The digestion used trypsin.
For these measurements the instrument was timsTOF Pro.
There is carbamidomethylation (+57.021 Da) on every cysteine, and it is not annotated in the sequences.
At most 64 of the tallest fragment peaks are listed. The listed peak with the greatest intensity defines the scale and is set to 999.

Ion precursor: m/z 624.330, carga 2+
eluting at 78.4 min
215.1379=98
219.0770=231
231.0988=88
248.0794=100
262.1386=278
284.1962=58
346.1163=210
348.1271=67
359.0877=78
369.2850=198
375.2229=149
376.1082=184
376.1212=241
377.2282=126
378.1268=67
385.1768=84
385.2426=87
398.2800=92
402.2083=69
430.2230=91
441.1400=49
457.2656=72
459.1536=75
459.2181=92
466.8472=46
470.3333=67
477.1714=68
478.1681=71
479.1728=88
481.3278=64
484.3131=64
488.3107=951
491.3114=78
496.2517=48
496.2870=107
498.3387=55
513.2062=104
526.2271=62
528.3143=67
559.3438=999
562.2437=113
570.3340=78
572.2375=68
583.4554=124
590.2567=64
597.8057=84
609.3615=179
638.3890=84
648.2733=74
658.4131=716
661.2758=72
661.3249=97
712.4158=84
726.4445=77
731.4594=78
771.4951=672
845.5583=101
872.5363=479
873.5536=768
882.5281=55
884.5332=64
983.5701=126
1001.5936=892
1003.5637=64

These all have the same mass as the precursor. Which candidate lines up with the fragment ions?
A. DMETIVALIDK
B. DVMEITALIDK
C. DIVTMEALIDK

Answer: A

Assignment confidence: high, 99%
Fragment matches: internal TI 215.1379 | a2 219.0770 | internal ET 231.0988 | y2 262.1386 | internal IVA 284.1962 | a3 348.1271 | y3 375.2229 | b3 376.1212 | internal TIVA 385.2426 | b4-H2O 459.1536 | b4 477.1714 | y4 488.3107 | y5 559.3438 | b5-H2O 572.2375 | b5 590.2567 | y6 658.4131 | y7 771.4951 | y8 872.5363 | y9-H2O 983.5701 | y9 1001.5936